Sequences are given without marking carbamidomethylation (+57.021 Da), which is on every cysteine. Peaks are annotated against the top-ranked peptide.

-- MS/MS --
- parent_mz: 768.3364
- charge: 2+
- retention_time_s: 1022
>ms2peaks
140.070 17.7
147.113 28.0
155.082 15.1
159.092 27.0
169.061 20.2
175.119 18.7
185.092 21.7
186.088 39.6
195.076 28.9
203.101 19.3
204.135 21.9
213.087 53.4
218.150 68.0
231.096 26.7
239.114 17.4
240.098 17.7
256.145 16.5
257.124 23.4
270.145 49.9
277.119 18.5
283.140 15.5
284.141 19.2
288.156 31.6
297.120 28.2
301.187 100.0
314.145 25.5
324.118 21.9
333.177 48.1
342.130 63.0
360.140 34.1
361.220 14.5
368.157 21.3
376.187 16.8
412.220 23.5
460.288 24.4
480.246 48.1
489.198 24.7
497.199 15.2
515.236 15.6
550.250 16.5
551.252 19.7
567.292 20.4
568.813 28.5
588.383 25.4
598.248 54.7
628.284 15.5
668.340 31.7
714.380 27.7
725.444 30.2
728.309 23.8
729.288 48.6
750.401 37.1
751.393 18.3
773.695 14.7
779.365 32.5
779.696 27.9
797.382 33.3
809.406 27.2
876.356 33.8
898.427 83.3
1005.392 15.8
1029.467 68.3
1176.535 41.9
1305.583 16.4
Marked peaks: y1 at 147.113, a2 at 203.101, y2 at 204.135, b2-H2O at 213.087, b2 at 231.096, y3 at 301.187, b3-H2O at 342.130, b3 at 360.140, internal-ETH at 368.157, y4-H2O at 412.220, b4-H2O at 489.198, internal-ETHE at 497.199, y9++ at 515.236, y5 at 567.292, y6 at 668.340, y7-H2O at 779.365, y7 at 797.382, y8 at 898.427, y9 at 1029.467, y10 at 1176.535, y11 at 1305.583
Rank 1: ETEFMTETHEPGK
Probability correct: 0.99
Mods: none; Chemical formula: C65H98N16O25S; Error: -1.8 ppm; Matched intensity: 40%; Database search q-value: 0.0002

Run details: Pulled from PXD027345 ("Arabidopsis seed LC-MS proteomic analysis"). This one is from Arabidopsis thaliana. The sample: strain: Columbia-0; material: germinating seeds; genotype: wild type; extract: total protein, chloroform/methanol precipitation, tryptic digest. Proteins were proteolysed with trypsin. Setup: Q Exactive HF, HCD.